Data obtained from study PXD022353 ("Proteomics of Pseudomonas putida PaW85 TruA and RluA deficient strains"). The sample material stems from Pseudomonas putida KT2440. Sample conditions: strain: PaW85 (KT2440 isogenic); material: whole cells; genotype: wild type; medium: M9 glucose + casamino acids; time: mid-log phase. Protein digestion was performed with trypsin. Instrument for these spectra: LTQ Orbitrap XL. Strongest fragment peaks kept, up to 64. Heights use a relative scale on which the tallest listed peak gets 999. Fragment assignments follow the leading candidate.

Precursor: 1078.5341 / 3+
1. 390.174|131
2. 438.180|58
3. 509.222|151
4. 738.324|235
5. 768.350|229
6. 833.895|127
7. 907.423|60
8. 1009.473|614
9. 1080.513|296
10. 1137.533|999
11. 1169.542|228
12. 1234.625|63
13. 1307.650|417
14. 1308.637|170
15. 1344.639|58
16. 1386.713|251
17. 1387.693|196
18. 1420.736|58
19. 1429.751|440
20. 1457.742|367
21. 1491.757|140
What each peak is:
y3 +C[Carbamidomethyl]MK	438.18
y4 +A	509.22
y6 +TQ	738.32
y9 +GTL	1009.47
y10 +A	1080.51
y11 +G	1137.53
y13 +GL	1307.65
y14 +L	1420.74
b11	1169.54
b16++	833.90
b17++ +F	907.42
b15-H2O++	768.35
Putative IDs:
- AMLVGALC[Carbamidomethyl]HESPESALFLGLGAGTLTQAC[Carbamidomethyl]MK 0.90
Modified residues: carbamidomethylation on C8 and carbamidomethylation on C29
Calculated mass: 3232.5753 Da
Explained intensity: 66%
Bond coverage: 10 of 30
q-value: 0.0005
Protein's organism: Pseudomonas putida
Measured neutral mass: 3232.580 Da
Order not fixed by the main ion series: A1-S11, P12-L16, G19-L20, G23-L25, T26-Q27, C29-K31